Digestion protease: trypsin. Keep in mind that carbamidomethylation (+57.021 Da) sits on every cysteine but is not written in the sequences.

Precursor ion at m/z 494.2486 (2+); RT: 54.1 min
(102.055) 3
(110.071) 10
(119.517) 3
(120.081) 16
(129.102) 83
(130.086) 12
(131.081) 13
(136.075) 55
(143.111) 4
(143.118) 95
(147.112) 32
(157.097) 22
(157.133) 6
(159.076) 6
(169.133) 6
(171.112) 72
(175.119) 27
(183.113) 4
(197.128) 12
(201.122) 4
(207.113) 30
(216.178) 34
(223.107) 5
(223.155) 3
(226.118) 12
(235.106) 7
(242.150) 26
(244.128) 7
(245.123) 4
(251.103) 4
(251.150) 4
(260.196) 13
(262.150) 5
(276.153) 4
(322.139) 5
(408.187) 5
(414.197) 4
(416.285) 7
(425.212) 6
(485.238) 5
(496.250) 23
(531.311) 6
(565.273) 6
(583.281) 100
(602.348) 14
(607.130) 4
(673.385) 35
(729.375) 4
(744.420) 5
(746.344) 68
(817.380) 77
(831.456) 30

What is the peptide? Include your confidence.
  GLAYSAYSR [very strong]

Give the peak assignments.
internal-SA-28 = 131.081; imm Y = 136.075; a2 = 143.118; internal-SA = 159.076; b2 = 171.112; y1 = 175.119; internal-AY-28 = 207.113; internal-YS-28 = 223.107; internal-AY = 235.106; b3 = 242.150; y2-17 = 245.123; internal-YS = 251.103; y2 = 262.150; internal-AYS = 322.139; y3-17 = 408.187; y3 = 425.212; parent-18^2+ = 485.238; y4 = 496.250; y5-18 = 565.273; y5 = 583.281; y6 = 746.344; y7 = 817.380
Probably mixed in: GVSAAADGVIK (2+), giving y1 = 147.112; b2 = 157.097; b3 = 244.128; y2 = 260.196; y4 = 416.285; y5 = 531.311; y6 = 602.348; y7 = 673.385; y8 = 744.420; y9 = 831.456